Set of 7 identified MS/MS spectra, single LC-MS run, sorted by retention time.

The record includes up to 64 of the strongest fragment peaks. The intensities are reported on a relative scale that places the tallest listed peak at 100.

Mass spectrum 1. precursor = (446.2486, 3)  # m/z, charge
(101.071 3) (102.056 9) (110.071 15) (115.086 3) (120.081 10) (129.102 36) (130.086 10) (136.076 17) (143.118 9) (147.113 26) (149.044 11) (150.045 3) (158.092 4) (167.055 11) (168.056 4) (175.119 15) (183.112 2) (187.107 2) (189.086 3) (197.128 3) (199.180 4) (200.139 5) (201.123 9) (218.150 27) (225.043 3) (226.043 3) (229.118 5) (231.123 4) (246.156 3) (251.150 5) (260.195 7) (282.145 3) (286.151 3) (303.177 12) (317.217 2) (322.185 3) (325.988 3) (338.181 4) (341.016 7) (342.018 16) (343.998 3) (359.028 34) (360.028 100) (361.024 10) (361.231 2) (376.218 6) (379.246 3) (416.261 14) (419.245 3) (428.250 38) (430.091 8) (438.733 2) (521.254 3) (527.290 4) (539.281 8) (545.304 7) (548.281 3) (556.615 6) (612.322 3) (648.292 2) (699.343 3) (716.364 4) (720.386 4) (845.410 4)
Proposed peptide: LKHLEGNELQR (confident, 99%)
Error: -1.4 ppm | Cleavages seen: 9 of 10 | Protein's organism: Mus musculus
Explained peaks:
(101.071 3)[imm. Q] (102.056 9)[imm. E] (110.071 15)[imm. H] (115.086 3)[?] (120.081 10)[?] (129.102 36)[?] (130.086 10)[?] (136.076 17)[?] (143.118 9)[?] (147.113 26)[?] (149.044 11)[?] (150.045 3)[?] (158.092 4)[y1-NH3] (167.055 11)[?] (168.056 4)[?] (175.119 15)[y1] (183.112 2)[?] (187.107 2)[?] (189.086 3)[?] (197.128 3)[?] (199.180 4)[?] (200.139 5)[?] (201.123 9)[?] (218.150 27)[?] (225.043 3)[?] (226.043 3)[?] (229.118 5)[?] (231.123 4)[?] (246.156 3)[?] (251.150 5)[?] (260.195 7)[?] (282.145 3)[?] (286.151 3)[y2-NH3] (303.177 12)[y2] (317.217 2)[?] (322.185 3)[?] (325.988 3)[?] (338.181 4)[?] (341.016 7)[?] (342.018 16)[?] (343.998 3)[?] (359.028 34)[?] (360.028 100)[?] (361.024 10)[?] (361.231 2)[b3-H2O] (376.218 6)[?] (379.246 3)[b3] (416.261 14)[y3] (419.245 3)[?] (428.250 38)[?] (430.091 8)[?] (438.733 2)[?] (521.254 3)[?] (527.290 4)[y4-H2O] (539.281 8)[?] (545.304 7)[y4] (548.281 3)[y9++] (556.615 6)[?] (612.322 3)[y10++] (648.292 2)[?] (699.343 3)[y6-NH3] (716.364 4)[y6] (720.386 4)[?] (845.410 4)[y7]

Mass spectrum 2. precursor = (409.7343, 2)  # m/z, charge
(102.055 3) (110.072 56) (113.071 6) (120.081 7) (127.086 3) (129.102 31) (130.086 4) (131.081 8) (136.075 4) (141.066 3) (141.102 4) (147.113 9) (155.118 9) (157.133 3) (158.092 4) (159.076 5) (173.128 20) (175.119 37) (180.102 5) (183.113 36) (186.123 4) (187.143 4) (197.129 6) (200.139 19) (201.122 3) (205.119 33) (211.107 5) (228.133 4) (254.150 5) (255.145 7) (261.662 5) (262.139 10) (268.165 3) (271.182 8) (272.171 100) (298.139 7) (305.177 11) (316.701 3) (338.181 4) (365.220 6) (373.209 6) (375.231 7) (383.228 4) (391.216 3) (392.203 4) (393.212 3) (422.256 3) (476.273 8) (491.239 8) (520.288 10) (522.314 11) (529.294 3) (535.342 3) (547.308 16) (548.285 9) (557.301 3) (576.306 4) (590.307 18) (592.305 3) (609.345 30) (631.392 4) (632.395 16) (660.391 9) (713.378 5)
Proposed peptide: GTLATLDK (probable, 90%)
Error: -0.6 ppm | Cleavages seen: 5 of 7 | Protein's organism: Mus musculus
Explained peaks:
(102.055 3)[?] (110.072 56)[?] (113.071 6)[?] (120.081 7)[?] (127.086 3)[?] (129.102 31)[y1-H2O] (130.086 4)[y1-NH3] (131.081 8)[a2] (136.075 4)[?] (141.066 3)[b2-H2O] (141.102 4)[?] (147.113 9)[y1] (155.118 9)[?] (157.133 3)[?] (158.092 4)[?] (159.076 5)[b2] (173.128 20)[?] (175.119 37)[?] (180.102 5)[?] (183.113 36)[?] (186.123 4)[?] (187.143 4)[?] (197.129 6)[?] (200.139 19)[?] (201.122 3)[?] (205.119 33)[?] (211.107 5)[?] (228.133 4)[?] (254.150 5)[b3-H2O] (255.145 7)[?] (261.662 5)[?] (262.139 10)[y2] (268.165 3)[?] (271.182 8)[?] (272.171 100)[?] (298.139 7)[?] (305.177 11)[?] (316.701 3)[?] (338.181 4)[?] (365.220 6)[?] (373.209 6)[?] (375.231 7)[?] (383.228 4)[?] (391.216 3)[?] (392.203 4)[?] (393.212 3)[?] (422.256 3)[?] (476.273 8)[y4] (491.239 8)[?] (520.288 10)[?] (522.314 11)[?] (529.294 3)[y5-H2O] (535.342 3)[?] (547.308 16)[y5] (548.285 9)[?] (557.301 3)[?] (576.306 4)[?] (590.307 18)[?] (592.305 3)[?] (609.345 30)[?] (631.392 4)[?] (632.395 16)[?] (660.391 9)[y6] (713.378 5)[?]

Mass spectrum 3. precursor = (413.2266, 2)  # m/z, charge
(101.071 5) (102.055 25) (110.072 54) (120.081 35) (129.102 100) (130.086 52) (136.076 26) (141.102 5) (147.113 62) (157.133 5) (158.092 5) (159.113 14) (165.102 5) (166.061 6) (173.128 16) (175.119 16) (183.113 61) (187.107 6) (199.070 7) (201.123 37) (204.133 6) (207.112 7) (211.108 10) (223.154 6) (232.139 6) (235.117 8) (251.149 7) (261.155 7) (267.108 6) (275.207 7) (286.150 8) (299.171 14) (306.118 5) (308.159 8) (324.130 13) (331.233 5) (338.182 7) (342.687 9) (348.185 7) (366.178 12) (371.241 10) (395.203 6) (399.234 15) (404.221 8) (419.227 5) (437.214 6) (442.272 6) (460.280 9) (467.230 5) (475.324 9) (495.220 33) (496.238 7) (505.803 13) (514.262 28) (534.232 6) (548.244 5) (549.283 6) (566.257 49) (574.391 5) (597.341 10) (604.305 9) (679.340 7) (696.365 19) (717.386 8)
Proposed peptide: DIHEALK (confident, 98%)
Error: -0.7 ppm | Cleavages seen: 5 of 6 | Protein's organism: Mus musculus
Explained peaks:
(101.071 5)[?] (102.055 25)[imm. E] (110.072 54)[imm. H] (120.081 35)[?] (129.102 100)[y1-H2O] (130.086 52)[y1-NH3] (136.076 26)[?] (141.102 5)[?] (147.113 62)[y1] (157.133 5)[?] (158.092 5)[?] (159.113 14)[?] (165.102 5)[?] (166.061 6)[?] (173.128 16)[?] (175.119 16)[?] (183.113 61)[?] (187.107 6)[?] (199.070 7)[?] (201.123 37)[a2] (204.133 6)[?] (207.112 7)[?] (211.108 10)[b2-H2O] (223.154 6)[?] (232.139 6)[?] (235.117 8)[?] (251.149 7)[?] (261.155 7)[?] (267.108 6)[?] (275.207 7)[?] (286.150 8)[?] (299.171 14)[y5++] (306.118 5)[?] (308.159 8)[?] (324.130 13)[?] (331.233 5)[y3] (338.182 7)[a3] (342.687 9)[?] (348.185 7)[?] (366.178 12)[b3] (371.241 10)[?] (395.203 6)[?] (399.234 15)[?] (404.221 8)[prec-H2O++] (419.227 5)[?] (437.214 6)[?] (442.272 6)[?] (460.280 9)[y4] (467.230 5)[?] (475.324 9)[?] (495.220 33)[b4] (496.238 7)[?] (505.803 13)[?] (514.262 28)[?] (534.232 6)[?] (548.244 5)[b5-H2O] (549.283 6)[?] (566.257 49)[b5] (574.391 5)[?] (597.341 10)[y5] (604.305 9)[?] (679.340 7)[b6] (696.365 19)[?] (717.386 8)[?]

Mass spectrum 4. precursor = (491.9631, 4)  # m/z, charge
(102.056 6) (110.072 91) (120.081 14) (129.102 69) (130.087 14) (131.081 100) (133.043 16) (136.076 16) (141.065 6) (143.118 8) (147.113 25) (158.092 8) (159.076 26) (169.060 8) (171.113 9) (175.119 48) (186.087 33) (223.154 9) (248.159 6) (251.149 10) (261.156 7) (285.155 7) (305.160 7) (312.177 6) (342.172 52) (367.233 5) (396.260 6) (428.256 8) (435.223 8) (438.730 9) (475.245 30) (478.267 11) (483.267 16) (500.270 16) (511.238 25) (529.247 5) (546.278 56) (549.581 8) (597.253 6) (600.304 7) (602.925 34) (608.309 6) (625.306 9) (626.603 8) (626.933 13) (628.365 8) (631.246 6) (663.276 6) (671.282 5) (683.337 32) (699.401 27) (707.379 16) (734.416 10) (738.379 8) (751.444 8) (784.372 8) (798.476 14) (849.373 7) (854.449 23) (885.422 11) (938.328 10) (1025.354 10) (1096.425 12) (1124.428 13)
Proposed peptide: SAC(+57.02)DFREDDSVHAYHR (confident, 99%)
Error: +0.1 ppm | Cleavages seen: 10 of 15 | Protein's organism: Mus musculus
Explained peaks:
(102.056 6)[imm. E] (110.072 91)[imm. H] (120.081 14)[imm. F] (129.102 69)[?] (130.087 14)[?] (131.081 100)[a2] (133.043 16)[imm. C(cam)] (136.076 16)[imm. Y] (141.065 6)[b2-H2O] (143.118 8)[?] (147.113 25)[?] (158.092 8)[y1-NH3] (159.076 26)[b2] (169.060 8)[?] (171.113 9)[?] (175.119 48)[y1] (186.087 33)[?] (223.154 9)[?] (248.159 6)[?] (251.149 10)[?] (261.156 7)[?] (285.155 7)[?] (305.160 7)[?] (312.177 6)[y2] (342.172 52)[y5++] (367.233 5)[?] (396.260 6)[?] (428.256 8)[?] (435.223 8)[y7++] (438.730 9)[?] (475.245 30)[y3] (478.267 11)[?] (483.267 16)[?] (500.270 16)[?] (511.238 25)[y12+++] (529.247 5)[y4-NH3] (546.278 56)[y4] (549.581 8)[y13+++] (597.253 6)[?] (600.304 7)[?] (602.925 34)[y14+++] (608.309 6)[?] (625.306 9)[?] (626.603 8)[y15+++] (626.933 13)[y15+++ M+1] (628.365 8)[?] (631.246 6)[?] (663.276 6)[?] (671.282 5)[?] (683.337 32)[y5] (699.401 27)[?] (707.379 16)[?] (734.416 10)[?] (738.379 8)[?] (751.444 8)[?] (784.372 8)[?] (798.476 14)[?] (849.373 7)[?] (854.449 23)[?] (885.422 11)[?] (938.328 10)[?] (1025.354 10)[?] (1096.425 12)[?] (1124.428 13)[?]

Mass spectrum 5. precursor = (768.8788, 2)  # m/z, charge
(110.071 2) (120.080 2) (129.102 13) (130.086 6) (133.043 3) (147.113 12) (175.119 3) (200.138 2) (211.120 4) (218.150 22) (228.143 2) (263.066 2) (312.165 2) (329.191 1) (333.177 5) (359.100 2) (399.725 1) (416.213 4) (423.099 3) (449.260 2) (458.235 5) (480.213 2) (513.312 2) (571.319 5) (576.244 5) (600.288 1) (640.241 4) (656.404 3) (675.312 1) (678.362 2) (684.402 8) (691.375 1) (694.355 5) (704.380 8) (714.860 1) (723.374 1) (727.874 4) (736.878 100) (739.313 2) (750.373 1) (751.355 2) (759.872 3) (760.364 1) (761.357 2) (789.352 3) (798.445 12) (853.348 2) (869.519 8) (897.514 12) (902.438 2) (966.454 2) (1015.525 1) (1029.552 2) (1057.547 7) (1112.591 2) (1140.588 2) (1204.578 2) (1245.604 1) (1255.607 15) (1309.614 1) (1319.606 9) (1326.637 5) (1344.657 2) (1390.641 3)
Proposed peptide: ARTELLNVC(+57.02)M(+15.99)DAK (confident, 99%)
Error: -0.4 ppm | Cleavages seen: 11 of 12 | Protein's organism: Mus musculus
Explained peaks:
(110.071 2)[?] (120.080 2)[?] (129.102 13)[y1-H2O] (130.086 6)[y1-NH3] (133.043 3)[imm. C(cam)] (147.113 12)[y1] (175.119 3)[?] (200.138 2)[y2-H2O] (211.120 4)[b2-NH3] (218.150 22)[y2] (228.143 2)[b2] (263.066 2)[?] (312.165 2)[b3-NH3] (329.191 1)[b3] (333.177 5)[y3] (359.100 2)[?] (399.725 1)[b7++] (416.213 4)[y4-CH4SO] (423.099 3)[int. C(+57.02)M(+15.99)D] (449.260 2)[b8++] (458.235 5)[b4] (480.213 2)[y4] (513.312 2)[?] (571.319 5)[b5] (576.244 5)[y5-CH4SO] (600.288 1)[?] (640.241 4)[y5] (656.404 3)[a6] (675.312 1)[y6-CH4SO] (678.362 2)[?] (684.402 8)[b6] (691.375 1)[?] (694.355 5)[?] (704.380 8)[?] (714.860 1)[?] (723.374 1)[?] (727.874 4)[?] (736.878 100)[prec-CH4SO++] (739.313 2)[y6] (750.373 1)[?] (751.355 2)[?] (759.872 3)[prec-H2O++] (760.364 1)[prec-NH3++] (761.357 2)[?] (789.352 3)[y7-CH4SO] (798.445 12)[b7] (853.348 2)[y7] (869.519 8)[a8] (897.514 12)[b8] (902.438 2)[y8-CH4SO] (966.454 2)[?] (1015.525 1)[y9-CH4SO] (1029.552 2)[a9] (1057.547 7)[b9] (1112.591 2)[?] (1140.588 2)[b10-CH4SO] (1204.578 2)[b10] (1245.604 1)[y11-CH4SO] (1255.607 15)[b11-CH4SO] (1309.614 1)[y11] (1319.606 9)[b11] (1326.637 5)[b12-CH4SO] (1344.657 2)[?] (1390.641 3)[b12]

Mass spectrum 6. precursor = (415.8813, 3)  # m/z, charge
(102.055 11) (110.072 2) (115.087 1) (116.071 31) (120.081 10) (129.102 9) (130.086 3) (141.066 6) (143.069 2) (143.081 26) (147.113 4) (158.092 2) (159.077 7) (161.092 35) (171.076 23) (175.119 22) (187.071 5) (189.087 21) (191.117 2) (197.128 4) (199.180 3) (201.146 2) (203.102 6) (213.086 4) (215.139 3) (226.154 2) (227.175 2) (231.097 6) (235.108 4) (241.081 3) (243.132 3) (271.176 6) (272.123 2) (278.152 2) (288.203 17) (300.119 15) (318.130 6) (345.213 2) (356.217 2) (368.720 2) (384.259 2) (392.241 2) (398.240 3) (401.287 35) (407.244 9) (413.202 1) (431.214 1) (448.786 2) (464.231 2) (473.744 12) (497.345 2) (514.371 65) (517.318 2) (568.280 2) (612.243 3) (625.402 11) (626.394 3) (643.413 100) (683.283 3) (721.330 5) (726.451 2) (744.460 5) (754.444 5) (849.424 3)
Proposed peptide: GEIPKEQWMK (probable, 90%)
Error: -0.2 ppm | Cleavages seen: 7 of 9 | Protein's organism: Mus musculus
Explained peaks:
(102.055 11)[imm. E] (110.072 2)[?] (115.087 1)[?] (116.071 31)[?] (120.081 10)[?] (129.102 9)[y1-H2O] (130.086 3)[y1-NH3] (141.066 6)[?] (143.069 2)[?] (143.081 26)[?] (147.113 4)[y1] (158.092 2)[?] (159.077 7)[a2] (161.092 35)[?] (171.076 23)[?] (175.119 22)[?] (187.071 5)[b2] (189.087 21)[?] (191.117 2)[?] (197.128 4)[?] (199.180 3)[?] (201.146 2)[?] (203.102 6)[?] (213.086 4)[?] (215.139 3)[?] (226.154 2)[?] (227.175 2)[?] (231.097 6)[?] (235.108 4)[?] (241.081 3)[?] (243.132 3)[?] (271.176 6)[?] (272.123 2)[?] (278.152 2)[y2] (288.203 17)[?] (300.119 15)[?] (318.130 6)[?] (345.213 2)[?] (356.217 2)[?] (368.720 2)[?] (384.259 2)[?] (392.241 2)[?] (398.240 3)[?] (401.287 35)[?] (407.244 9)[?] (413.202 1)[?] (431.214 1)[?] (448.786 2)[?] (464.231 2)[y3] (473.744 12)[y7++] (497.345 2)[?] (514.371 65)[?] (517.318 2)[?] (568.280 2)[?] (612.243 3)[?] (625.402 11)[?] (626.394 3)[?] (643.413 100)[?] (683.283 3)[?] (721.330 5)[y5] (726.451 2)[?] (744.460 5)[?] (754.444 5)[?] (849.424 3)[y6]

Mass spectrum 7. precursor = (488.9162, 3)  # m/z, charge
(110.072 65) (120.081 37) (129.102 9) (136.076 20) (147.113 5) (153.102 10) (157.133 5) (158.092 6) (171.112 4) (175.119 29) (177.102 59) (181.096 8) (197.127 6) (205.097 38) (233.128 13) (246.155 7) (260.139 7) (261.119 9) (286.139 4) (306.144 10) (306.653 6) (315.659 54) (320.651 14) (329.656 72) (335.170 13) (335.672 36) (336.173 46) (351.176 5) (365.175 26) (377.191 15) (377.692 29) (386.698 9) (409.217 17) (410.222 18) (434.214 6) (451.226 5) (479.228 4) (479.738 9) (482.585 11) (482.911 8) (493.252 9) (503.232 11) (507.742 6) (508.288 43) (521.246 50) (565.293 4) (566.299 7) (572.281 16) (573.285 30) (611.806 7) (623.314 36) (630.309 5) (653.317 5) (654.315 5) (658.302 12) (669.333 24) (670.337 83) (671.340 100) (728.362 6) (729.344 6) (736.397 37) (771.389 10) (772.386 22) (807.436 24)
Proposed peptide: RNYSHALDGLYR (confident, 99%)
Error: -0.1 ppm | Cleavages seen: 8 of 11 | Protein's organism: Mus musculus
Explained peaks:
(110.072 65)[imm. H] (120.081 37)[?] (129.102 9)[?] (136.076 20)[imm. Y] (147.113 5)[?] (153.102 10)[?] (157.133 5)[?] (158.092 6)[y1-NH3] (171.112 4)[?] (175.119 29)[y1] (177.102 59)[?] (181.096 8)[?] (197.127 6)[?] (205.097 38)[?] (233.128 13)[?] (246.155 7)[?] (260.139 7)[?] (261.119 9)[?] (286.139 4)[int. LDG] (306.144 10)[?] (306.653 6)[?] (315.659 54)[?] (320.651 14)[b5-H2O++] (329.656 72)[b5++] (335.170 13)[?] (335.672 36)[?] (336.173 46)[?] (351.176 5)[?] (365.175 26)[b6++] (377.191 15)[?] (377.692 29)[?] (386.698 9)[?] (409.217 17)[int. SHAL] (410.222 18)[?] (434.214 6)[b3] (451.226 5)[?] (479.228 4)[b8++] (479.738 9)[?] (482.585 11)[?] (482.911 8)[prec-H2O+++] (493.252 9)[a4] (503.232 11)[b4-H2O] (507.742 6)[b9++] (508.288 43)[y4] (521.246 50)[b4] (565.293 4)[?] (566.299 7)[?] (572.281 16)[?] (573.285 30)[?] (611.806 7)[?] (623.314 36)[y5] (630.309 5)[a5] (653.317 5)[?] (654.315 5)[?] (658.302 12)[b5] (669.333 24)[?] (670.337 83)[?] (671.340 100)[?] (728.362 6)[?] (729.344 6)[b6] (736.397 37)[y6] (771.389 10)[?] (772.386 22)[?] (807.436 24)[y7]

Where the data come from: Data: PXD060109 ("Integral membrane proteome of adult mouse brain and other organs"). This sample is of Mus musculus origin. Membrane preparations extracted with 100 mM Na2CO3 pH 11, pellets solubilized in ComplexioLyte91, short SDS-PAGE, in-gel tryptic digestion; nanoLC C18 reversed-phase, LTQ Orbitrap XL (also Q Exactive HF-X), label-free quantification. Conditions of this sample: genotype: wild type; material: kidney; extract: integral membrane fraction (carbonate-extracted); time: adult. The protein sample was treated with trypsin for digestion.